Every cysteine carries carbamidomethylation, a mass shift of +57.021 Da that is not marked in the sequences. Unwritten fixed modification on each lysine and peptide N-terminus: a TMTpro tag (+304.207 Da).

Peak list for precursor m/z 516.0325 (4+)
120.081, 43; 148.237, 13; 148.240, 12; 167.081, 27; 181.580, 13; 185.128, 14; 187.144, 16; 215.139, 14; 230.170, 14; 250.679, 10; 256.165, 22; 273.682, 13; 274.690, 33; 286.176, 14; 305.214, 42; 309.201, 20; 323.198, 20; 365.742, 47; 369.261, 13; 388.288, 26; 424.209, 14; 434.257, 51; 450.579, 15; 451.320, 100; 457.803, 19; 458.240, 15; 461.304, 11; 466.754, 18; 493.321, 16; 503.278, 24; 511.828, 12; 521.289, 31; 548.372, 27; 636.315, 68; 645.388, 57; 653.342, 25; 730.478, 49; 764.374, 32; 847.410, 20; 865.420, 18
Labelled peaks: 451.32 -> y1 +K; 548.37 -> y2 +P; 274.69 -> y2++; 434.26 -> b1 +E; 521.29 -> b2 +S; 636.32 -> b3 +D; 764.37 -> b4 +Q; 865.42 -> b5 +T; 309.20 -> y3-H3PO4++; 730.48 -> y4-H3PO4; 365.74 -> y4-H3PO4++; 457.80 -> y6-H3PO4++; 493.32 -> y7-H3PO4++; 503.28 -> b2-H2O; 847.41 -> b5-H2O; 185.13 -> internal LA; 187.14 -> internal TL-CO; 215.14 -> internal TL; 256.17 -> internal LAA; 286.18 -> internal TLA; 305.21 -> tag ion
Proposed peptides: {"ESDQTLAALLS[Phospho]PK": "confident, 99%"}
Modified residues: phosphorylation on S11; Formula: C75[13C]14H152N17[15N]4O31P; Calculated monoisotopic mass: 2060.1052 Da; Backbone bonds with an ion: 7 of 12; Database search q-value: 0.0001; Measured neutral mass: 2060.101 Da

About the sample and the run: The biological material was derived from Homo sapiens. Sample conditions: material: cortical organoids. Proteins were proteolysed with trypsin. Instrument used: Orbitrap Fusion Lumos. Fragmentation used: HCD.